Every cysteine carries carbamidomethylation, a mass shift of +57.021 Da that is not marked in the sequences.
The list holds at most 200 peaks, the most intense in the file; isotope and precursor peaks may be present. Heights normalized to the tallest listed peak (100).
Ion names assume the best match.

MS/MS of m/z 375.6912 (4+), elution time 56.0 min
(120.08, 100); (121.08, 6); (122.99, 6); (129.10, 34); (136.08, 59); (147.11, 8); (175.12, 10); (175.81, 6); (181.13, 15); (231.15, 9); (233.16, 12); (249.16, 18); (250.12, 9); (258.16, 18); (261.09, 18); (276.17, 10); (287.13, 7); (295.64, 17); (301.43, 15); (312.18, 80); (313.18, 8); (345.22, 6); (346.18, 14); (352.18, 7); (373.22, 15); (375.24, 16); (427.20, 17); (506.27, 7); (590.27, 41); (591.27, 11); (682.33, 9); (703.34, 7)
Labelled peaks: 120.08 imm. F, 312.18 y(2), 136.08 imm. Y, 590.27 y(4), 258.16 b(2)-H2O, 427.20 y(3), 295.64 y(4) 2+, 373.22 b(3), 591.27 y(4) iso1, 175.12 y(1), 276.17 b(2), 313.18 y(2) iso1, 287.13 y(4)-NH3 2+, 352.18 y(5) 2+, 345.22 a(3), 121.08 imm. F iso1
Rank 1: KFPFNYIYDHR
ID confidence: confident, 99%
Formula: C73H98N18O17
Calculated monoisotopic mass: 1498.7357 Da
Precursor error: -0.0 ppm
Explained intensity: 67%
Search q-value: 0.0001
Protein match: Leukocyte elastase inhibitor isoform X1 (serpinb1, A0AC58I2K6)
Position in protein: 203-213
Species: Danio rerio
Observed mass: 1498.736 Da

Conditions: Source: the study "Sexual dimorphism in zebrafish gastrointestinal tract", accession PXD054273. Derived from Danio rerio. Experimental condition: material: gastrointestinal tract. Proteolysis: trypsin. Note that the data were acquired on Q Exactive HF with HCD fragmentation.